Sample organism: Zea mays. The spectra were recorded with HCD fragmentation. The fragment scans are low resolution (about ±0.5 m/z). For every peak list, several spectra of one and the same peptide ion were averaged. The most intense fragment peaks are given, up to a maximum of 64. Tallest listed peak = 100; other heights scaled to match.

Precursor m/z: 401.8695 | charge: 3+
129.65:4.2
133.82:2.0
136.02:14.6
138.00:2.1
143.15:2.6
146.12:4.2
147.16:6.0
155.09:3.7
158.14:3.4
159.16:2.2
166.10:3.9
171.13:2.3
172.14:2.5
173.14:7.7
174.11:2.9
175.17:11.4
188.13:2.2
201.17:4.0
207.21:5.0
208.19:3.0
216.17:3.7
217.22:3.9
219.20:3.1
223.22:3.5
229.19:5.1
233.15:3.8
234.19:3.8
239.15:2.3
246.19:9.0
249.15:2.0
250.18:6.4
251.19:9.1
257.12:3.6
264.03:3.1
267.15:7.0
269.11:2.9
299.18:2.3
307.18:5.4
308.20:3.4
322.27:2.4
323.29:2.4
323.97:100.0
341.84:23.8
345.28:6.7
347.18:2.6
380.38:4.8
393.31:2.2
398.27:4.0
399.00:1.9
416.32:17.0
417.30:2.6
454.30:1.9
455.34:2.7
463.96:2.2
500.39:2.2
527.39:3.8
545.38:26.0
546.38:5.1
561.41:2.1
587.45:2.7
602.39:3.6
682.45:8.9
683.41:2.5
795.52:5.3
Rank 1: NYMLHEAVAR
Confidence: 0.99
Alternative assignments: n/a
Modified residues: none | Calculated mass: 1202.5866 Da | Backbone bonds with an ion: 7 of 9 | Residues the ladder does not order: N1-M3
Interpreted peaks:
136.02 → Imm-Y
158.14 → y1-NH3
175.17 → y1
229.19 → y2-NH3
246.19 → y2
250.18 → a2
341.84 → y6++
345.28 → y3
416.32 → y4
417.30 → y4 13C
545.38 → y5
546.38 → y5 13C
682.45 → y6
683.41 → y6 13C
795.52 → y7